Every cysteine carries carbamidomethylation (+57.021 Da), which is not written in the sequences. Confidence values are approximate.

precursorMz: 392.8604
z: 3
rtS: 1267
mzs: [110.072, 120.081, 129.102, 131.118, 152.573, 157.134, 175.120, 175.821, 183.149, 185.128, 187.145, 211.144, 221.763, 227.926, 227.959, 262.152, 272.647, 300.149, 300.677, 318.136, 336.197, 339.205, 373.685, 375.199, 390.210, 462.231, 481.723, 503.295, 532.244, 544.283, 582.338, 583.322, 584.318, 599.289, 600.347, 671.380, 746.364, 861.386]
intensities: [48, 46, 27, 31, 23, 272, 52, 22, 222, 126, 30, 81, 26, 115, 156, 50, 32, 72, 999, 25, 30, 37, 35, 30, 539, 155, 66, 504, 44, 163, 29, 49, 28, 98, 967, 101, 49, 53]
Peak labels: 175.120: y(1) | 375.199: y(3) | 462.231: y(4) | 599.289: y(5) | 300.149: y(5)²⁺ | 746.364: y(6) | 373.685: y(6)²⁺ | 861.386: y(7) | 481.723: y(8)²⁺ | 532.244: y(9)²⁺ | 187.145: a(2) | 110.072: immonium H | 120.081: immonium F
Leading candidate: LTTDFHSAER (fairly high, 90%)
Error: +1.9 ppm | Backbone bonds with an ion: 8 of 9 | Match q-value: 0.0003 | Protein match: Transferrin receptor protein 1 (Tfrc, E3VX78) | Measured neutral mass: 1175.559 Da

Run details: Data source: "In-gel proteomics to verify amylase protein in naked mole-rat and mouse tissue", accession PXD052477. The study's record names Mus musculus and Heterocephalus glaber. Tissue homogenized in RIPA, SDS-PAGE, gel bands (22-65 kDa) excised, reduced, alkylated, trypsin digested, StageTip cleanup; nanoLC C18 on Orbitrap Exploris 480 with FAIMS (-40/-60 V), DDA top 12. Recorded for this sample: extract: in-gel tryptic digest. Proteins were digested with trypsin. Spectra were recorded on Orbitrap Exploris 480 using HCD fragmentation.